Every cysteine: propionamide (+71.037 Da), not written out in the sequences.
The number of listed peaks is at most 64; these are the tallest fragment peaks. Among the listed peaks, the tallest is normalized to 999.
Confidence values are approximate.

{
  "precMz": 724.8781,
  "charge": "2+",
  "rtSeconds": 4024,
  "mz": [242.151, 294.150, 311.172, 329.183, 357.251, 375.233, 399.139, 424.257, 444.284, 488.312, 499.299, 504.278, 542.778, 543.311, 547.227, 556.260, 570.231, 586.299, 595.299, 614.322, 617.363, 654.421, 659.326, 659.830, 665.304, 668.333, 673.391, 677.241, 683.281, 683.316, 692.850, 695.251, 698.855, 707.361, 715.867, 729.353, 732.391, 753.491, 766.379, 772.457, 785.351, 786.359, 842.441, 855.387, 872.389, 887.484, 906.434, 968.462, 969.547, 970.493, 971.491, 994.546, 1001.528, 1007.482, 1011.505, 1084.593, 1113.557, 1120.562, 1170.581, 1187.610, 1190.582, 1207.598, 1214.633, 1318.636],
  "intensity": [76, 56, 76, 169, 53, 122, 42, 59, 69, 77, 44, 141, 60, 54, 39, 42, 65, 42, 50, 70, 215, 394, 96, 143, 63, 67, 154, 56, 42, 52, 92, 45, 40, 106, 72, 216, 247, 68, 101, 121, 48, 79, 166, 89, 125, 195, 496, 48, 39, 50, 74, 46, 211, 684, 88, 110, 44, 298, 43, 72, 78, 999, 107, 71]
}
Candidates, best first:
- LQSLTCDLESLR (0.99)
Bonds covered: 9 of 11 | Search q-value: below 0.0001 | Species: Homo sapiens | Observed mass: 1447.742 Da
Peaks accounted for: {"b2": 242.151, "b3-H2O": 311.172, "b3": 329.183, "y3": 375.233, "b4-H2O": 424.257, "y4": 504.278, "b5": 543.311, "y10-H2O++": 595.299, "y5": 617.363, "y11-H2O++": 659.326, "y11-H2O++ iso1": 659.830, "y11++": 668.333, "precursor-H2O++": 715.867, "y6": 732.391, "y7": 906.434, "y8": 1007.482, "y9": 1120.562, "y10-NH3": 1190.582, "y10": 1207.598, "y11-NH3": 1318.636}

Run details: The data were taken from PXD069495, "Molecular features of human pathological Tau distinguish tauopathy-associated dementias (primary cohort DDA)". The analysed material came from Homo sapiens. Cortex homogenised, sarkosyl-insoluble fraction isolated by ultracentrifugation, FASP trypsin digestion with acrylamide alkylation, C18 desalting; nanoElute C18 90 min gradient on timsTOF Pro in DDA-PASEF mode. The sample: material: cerebral cortex; clinical group: Alzheimer disease; extract: sarkosyl-insoluble fraction. Digestion protease: trypsin. These spectra were measured on timsTOF Pro.